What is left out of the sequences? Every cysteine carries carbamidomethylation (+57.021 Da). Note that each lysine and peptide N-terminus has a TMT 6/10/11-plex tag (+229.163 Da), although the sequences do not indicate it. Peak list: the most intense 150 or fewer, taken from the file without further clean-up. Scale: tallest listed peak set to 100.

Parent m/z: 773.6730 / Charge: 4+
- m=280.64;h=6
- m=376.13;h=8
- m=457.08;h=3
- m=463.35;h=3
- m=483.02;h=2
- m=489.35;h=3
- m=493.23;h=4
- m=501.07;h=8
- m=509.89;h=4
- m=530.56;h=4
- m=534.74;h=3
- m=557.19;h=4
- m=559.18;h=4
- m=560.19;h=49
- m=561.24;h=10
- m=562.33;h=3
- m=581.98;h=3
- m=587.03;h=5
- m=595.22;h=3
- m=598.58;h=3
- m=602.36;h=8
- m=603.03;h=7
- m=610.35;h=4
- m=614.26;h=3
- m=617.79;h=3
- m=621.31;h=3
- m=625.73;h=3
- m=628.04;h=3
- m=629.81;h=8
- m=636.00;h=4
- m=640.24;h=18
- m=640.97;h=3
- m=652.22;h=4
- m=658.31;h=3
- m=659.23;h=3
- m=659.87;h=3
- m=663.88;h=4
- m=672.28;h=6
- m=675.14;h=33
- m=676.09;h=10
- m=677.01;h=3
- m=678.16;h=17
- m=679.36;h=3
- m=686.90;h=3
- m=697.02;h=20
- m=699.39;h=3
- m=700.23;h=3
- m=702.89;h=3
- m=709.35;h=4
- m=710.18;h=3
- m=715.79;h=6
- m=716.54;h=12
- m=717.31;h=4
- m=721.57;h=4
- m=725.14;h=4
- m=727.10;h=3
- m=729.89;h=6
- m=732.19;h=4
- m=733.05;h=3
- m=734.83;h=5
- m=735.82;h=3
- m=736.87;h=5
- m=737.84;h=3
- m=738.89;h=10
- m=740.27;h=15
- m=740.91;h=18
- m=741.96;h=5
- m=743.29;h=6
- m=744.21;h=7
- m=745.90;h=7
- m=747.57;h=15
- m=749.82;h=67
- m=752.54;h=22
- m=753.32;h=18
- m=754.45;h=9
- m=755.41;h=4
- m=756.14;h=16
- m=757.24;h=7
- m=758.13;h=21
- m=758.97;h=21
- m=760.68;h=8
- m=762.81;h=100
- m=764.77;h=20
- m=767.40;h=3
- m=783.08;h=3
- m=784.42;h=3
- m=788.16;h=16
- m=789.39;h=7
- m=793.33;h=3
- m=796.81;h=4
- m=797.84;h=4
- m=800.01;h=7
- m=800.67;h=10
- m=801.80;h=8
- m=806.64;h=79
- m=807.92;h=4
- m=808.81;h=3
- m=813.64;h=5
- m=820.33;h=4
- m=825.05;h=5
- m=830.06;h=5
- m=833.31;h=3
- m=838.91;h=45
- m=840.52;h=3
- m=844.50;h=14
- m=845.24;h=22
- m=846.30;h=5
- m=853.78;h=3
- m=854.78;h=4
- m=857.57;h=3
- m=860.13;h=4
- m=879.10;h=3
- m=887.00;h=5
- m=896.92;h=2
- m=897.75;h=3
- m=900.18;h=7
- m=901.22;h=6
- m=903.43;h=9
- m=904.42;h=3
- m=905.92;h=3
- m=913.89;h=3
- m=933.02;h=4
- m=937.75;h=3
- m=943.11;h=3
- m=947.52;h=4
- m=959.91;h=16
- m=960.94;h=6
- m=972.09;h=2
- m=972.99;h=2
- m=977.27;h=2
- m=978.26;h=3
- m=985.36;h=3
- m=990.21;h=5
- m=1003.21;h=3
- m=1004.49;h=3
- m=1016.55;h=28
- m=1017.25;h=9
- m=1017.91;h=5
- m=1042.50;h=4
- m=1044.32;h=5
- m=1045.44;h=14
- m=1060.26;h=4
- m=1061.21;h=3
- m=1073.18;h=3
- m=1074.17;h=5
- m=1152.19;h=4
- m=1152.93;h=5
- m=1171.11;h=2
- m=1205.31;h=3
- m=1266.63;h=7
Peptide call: KPAAGCGGTGDFVELLGGTGLDPSK
ID confidence: 0.99
Modifications: only the fixed ones
Precursor error: +0.0 ppm
Explained intensity: 23%
Bonds covered: 11 of 24
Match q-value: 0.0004
Protein: Corticotropin-releasing factor-binding protein (Crhbp, Q60571)
Residues: 232-256
Measured neutral mass: 3090.663 Da
Residues the ladder does not order: K1-F12, G18-T19, P23-S24
Explained peaks: 376.13: y(1); 560.19: y(3); 675.14: y(4); 788.16: y(5); 845.24: y(6); 758.13: y(13)^2; 838.91: b(13)^2; 903.43: b(14)^2; 959.91: b(15)^2; 1016.55: b(16)^2; 1045.44: b(17)^2; 561.24: y(3) 13C; 676.09: y(4) 13C; 846.30: y(6) 13C

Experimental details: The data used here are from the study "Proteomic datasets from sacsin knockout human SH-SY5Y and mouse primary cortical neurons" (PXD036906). In terms of species, the sample is from Mus musculus. The digest was prepared with trypsin. MS/MS fragmentation: CID. Fragment m/z values are accurate only to about 0.5.